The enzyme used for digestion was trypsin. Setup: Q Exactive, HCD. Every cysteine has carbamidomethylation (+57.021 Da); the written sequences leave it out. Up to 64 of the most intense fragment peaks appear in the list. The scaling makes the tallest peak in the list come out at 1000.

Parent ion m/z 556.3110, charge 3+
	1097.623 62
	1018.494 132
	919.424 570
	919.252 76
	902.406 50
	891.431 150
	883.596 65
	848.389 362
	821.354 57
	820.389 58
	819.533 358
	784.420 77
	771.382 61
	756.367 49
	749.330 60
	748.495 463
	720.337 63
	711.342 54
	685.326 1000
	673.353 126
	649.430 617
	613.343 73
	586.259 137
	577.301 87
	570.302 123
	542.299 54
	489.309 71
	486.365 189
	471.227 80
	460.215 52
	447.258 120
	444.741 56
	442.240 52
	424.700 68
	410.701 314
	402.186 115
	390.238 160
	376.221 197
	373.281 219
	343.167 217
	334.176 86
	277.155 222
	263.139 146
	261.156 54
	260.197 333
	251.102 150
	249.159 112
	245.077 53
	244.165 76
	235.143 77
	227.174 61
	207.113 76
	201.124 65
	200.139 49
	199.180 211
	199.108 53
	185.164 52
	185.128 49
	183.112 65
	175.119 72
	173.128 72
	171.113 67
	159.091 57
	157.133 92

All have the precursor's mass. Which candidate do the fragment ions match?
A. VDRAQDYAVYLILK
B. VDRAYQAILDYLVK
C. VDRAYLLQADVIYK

A = VDRAQDYAVYLILK. The matched b and y ions number 18 for A, 3 for B and 3 for C.

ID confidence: 0.99
Fragment annotation: [(260.197, "y2"), (373.281, "y3"), (486.365, "y4"), (649.430, "y5"), (748.495, "y6"), (819.533, "y7"), (1097.623, "y9"), (613.343, "y10^2+"), (784.420, "y13^2+"), (442.240, "b4"), (570.302, "b5"), (685.326, "b6"), (343.167, "b6^2+"), (848.389, "b7"), (424.700, "b7^2+"), (919.424, "b8"), (460.215, "b8^2+"), (1018.494, "b9"), (902.406, "b8-NH3"), (820.389, "a7"), (891.431, "a8"), (171.113, "internal AV"), (199.180, "internal LI-CO"), (227.174, "internal LI"), (235.143, "internal VY-CO"), (249.159, "internal YL-CO"), (263.139, "internal VY"), (277.155, "internal YL"), (334.176, "internal YAV"), (376.221, "internal VYL"), (390.238, "internal YLI"), (447.258, "internal AVYL"), (471.227, "internal DRAQ"), (489.309, "internal VYLI")]